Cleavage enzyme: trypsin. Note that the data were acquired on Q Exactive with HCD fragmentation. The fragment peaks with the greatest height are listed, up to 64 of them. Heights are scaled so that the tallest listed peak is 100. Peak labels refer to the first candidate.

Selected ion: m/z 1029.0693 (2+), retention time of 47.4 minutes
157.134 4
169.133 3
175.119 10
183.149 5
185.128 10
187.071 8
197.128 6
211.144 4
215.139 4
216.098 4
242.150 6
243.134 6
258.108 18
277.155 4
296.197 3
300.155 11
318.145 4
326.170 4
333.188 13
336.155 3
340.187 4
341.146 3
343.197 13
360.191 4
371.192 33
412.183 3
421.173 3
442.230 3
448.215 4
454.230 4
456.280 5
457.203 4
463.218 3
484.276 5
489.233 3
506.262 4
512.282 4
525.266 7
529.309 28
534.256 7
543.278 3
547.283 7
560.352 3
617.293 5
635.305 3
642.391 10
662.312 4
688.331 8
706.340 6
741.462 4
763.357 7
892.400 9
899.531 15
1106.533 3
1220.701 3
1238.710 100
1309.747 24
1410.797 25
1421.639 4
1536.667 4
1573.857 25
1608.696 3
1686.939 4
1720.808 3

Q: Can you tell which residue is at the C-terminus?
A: That is arginine (R).

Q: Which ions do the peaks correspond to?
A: 157.13 -> a2; 175.12 -> y1; 183.15 -> int. PI-CO; 185.13 -> b2; 187.07 -> int. GE; 211.14 -> int. PI; 215.14 -> int. EI-CO; 242.15 -> b3; 243.13 -> int. EI; 258.11 -> int. AGE; 277.16 -> int. IY; 300.16 -> int. GEI; 318.15 -> int. YTA-H2O; 336.16 -> int. YTA; 340.19 -> int. PIE; 343.20 -> a4; 371.19 -> b4; 456.28 -> a5; 463.22 -> int. GEIY; 484.28 -> b5; 512.28 -> y5-NH3; 529.31 -> y5; 642.39 -> y6; 741.46 -> y7; 899.53 -> y9; 1220.70 -> y12-H2O; 1238.71 -> y12; 1309.75 -> y13; 1410.80 -> y14; 1573.86 -> y15; 1686.94 -> y16

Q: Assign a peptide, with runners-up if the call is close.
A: IAGEIYTAPIEGTVLPGVTR, probability 98%

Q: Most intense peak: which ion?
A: m/z 1238.710, ion y12, the last 12 residues (PIEGTVLPGVTR), charge 1+.

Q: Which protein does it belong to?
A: branched-chain-amino-acid transaminase (ilvE, C7GDU3), residues 273 to 292; number of other genes with the same peptide: 1.

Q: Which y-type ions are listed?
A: y1, y5, y6, y7, y9, y12, y13, y14, y15 and y16.

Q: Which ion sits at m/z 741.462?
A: m/z 741.462 represents y7, namely the last 7 residues (VLPGVTR), charge 1+.